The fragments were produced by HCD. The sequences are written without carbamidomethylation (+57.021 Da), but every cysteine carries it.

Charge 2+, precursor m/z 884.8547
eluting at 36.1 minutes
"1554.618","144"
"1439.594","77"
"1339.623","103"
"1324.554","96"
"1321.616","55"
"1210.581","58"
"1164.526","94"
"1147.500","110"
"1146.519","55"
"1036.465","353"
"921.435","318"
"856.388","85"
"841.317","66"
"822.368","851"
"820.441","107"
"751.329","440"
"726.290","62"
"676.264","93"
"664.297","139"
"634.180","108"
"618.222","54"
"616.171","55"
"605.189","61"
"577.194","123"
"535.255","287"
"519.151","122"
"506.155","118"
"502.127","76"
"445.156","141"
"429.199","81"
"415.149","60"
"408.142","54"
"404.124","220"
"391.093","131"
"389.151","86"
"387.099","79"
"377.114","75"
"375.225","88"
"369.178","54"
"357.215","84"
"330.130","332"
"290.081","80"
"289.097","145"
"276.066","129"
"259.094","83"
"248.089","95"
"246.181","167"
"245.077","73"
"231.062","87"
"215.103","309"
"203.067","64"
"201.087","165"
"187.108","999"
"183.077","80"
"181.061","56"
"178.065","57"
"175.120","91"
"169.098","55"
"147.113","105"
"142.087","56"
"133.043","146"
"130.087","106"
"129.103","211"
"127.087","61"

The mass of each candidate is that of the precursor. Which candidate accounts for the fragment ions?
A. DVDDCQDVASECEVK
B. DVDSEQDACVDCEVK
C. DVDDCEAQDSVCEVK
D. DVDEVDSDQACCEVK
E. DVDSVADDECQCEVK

Selected: A, DVDDCQDVASECEVK. The b and y ion matches total 17 for A, 8 for B, 12 for C, 8 for D and 8 for E.

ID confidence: 99%
Labelled peaks: y1 at 147.11; y2 at 246.18; y3 at 375.23; y4 at 535.26; y5 at 664.30; y6 at 751.33; y7 at 822.37; y8 at 921.44; y9 at 1036.47; y10 at 1164.53; y11 at 1324.55; y12 at 1439.59; y13 at 1554.62; b2 at 215.10; b3 at 330.13; b4 at 445.16; b5 at 605.19; y1-H2O at 129.10; y1-NH3 at 130.09; y3-H2O at 357.22; y10-H2O at 1146.52; y10-NH3 at 1147.50; a2 at 187.11; a5 at 577.19; internal DD-CO at 203.07; internal DD at 231.06; internal DC at 276.07; internal CQ at 289.10; internal EC at 290.08; internal SEC at 377.11; internal CEV at 389.15; internal DDC at 391.09; internal DCQ at 404.12; internal SECE at 506.16; internal DDCQ at 519.15; imm. C(cam) at 133.04